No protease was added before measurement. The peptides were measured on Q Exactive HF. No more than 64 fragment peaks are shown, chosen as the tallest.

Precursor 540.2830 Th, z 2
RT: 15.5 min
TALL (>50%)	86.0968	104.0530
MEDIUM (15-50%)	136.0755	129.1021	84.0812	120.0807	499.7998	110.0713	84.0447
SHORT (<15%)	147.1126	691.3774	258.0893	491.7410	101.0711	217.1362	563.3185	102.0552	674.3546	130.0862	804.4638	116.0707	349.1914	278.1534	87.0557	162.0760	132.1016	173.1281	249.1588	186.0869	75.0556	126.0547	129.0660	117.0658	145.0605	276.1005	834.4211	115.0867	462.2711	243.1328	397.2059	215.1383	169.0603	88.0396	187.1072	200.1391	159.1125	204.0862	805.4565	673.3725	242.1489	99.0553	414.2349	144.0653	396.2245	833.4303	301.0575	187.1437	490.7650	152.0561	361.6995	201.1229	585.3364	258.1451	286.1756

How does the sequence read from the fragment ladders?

The neutral mass of the precursor (m/z 540.2830, 2+) is 1078.551 Da.

y ladder, read from the C-terminal end, beginning with water plus a proton (19.018):
y1 147.1126: +128.0948 = K
y2 278.1534: +131.0408 = M
y3 349.1914: +71.0380 = A
y4 462.2711: +113.0797 = L/I
y5 563.3185: +101.0474 = T
y6 691.3774: +128.0589 = Q
y7 804.4638: +113.0864 = L/I
MH+ minus the last y ion: 275.09 = a gap that could be M(+15.99) + Q

Starting from a proton (1.007), the b series reads from the N-terminus:
b2 145.0605: +144.0532 = a gap that could be G + S
b3 276.1005: +131.0400 = M

These singly charged ions give only part of the sequence: [144.0532 Da]MLQTLAMK. L = Leu or Ile.

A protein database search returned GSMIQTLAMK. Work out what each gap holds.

Gap 144.0532 -> GS (144.053)
The peptide's calculated mass is 1078.551 Da.

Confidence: very strong
Assigned peaks:
147.1126  y1+
278.1534  y2+
349.1914  y3+
462.2711  y4+
563.3185  y5+
691.3774  y6+
804.4638  y7+
145.0605  b2+
276.1005  b3+
129.1021  y1-H2O+
130.0862  y1-NH3+
673.3725  y6-H2O+
674.3546  y6-NH3+
258.0893  b3-H2O+
117.0658  a2+
187.1437  int. TL-CO
215.1383  int. TL
242.1489  int. IQ
286.1756  int. TLA
414.2349  int. QTLA
84.0447  imm Q-NH3
84.0812  imm K-NH3
86.0968  imm L/I
101.0711  imm Q
104.0530  imm M